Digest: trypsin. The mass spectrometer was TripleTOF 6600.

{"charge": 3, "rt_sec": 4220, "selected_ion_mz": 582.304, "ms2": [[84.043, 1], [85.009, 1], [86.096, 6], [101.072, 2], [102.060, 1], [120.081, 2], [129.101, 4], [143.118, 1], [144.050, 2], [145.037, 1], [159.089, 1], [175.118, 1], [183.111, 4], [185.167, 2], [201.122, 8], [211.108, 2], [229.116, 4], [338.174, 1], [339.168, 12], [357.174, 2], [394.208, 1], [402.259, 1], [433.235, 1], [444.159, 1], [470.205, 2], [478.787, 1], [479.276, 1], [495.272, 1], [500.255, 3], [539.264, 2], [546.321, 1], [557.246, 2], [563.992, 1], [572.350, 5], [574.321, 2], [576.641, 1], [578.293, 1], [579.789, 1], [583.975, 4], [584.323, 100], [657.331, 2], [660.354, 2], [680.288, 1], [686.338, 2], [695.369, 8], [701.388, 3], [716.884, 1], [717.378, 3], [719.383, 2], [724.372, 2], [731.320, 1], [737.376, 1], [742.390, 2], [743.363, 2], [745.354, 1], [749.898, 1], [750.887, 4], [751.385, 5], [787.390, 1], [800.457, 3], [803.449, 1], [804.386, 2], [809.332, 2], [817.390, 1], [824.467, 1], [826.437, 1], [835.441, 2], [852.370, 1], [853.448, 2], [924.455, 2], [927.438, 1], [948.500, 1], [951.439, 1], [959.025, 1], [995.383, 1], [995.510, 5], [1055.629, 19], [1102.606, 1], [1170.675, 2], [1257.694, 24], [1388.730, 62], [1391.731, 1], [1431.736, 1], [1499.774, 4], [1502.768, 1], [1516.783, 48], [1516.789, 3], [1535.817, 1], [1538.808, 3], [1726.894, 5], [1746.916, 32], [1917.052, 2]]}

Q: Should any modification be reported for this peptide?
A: No, there is none to report.

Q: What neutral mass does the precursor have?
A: Neutral mass: 1743.890 Da; formula: (m/z − 1.00728) × 3.

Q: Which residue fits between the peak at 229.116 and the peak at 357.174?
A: The separation is 128.058, consistent with glutamine (Q) at residue mass 128.059.

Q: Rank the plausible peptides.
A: EVQMSDVRVEGLNLR
Match probability: 99%
Not ruled out: none

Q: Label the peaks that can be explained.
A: 1388.730 = y12 | 1257.694 = y11 | 1055.629 = y9 | 339.168 = b3-H2O | 201.122 = a2 | 86.096 = immonium L/I | 572.350 = y5 | 229.116 = b2 | 1499.774 = y13-NH3 | 1516.789 = y13 | 701.388 = y6 | 800.457 = y7 | 211.108 = b2-H2O | 101.072 = immonium Q | 357.174 = b3 | 1170.675 = y10 | 557.246 = b5-H2O | 470.205 = b4-H2O | 927.438 = b8-H2O | 749.898 = y13-H2O++ | 478.787 = y8++ | 175.118 = y1 | 84.043 = immonium E-H2O

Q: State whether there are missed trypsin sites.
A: 1 skipped, after R8.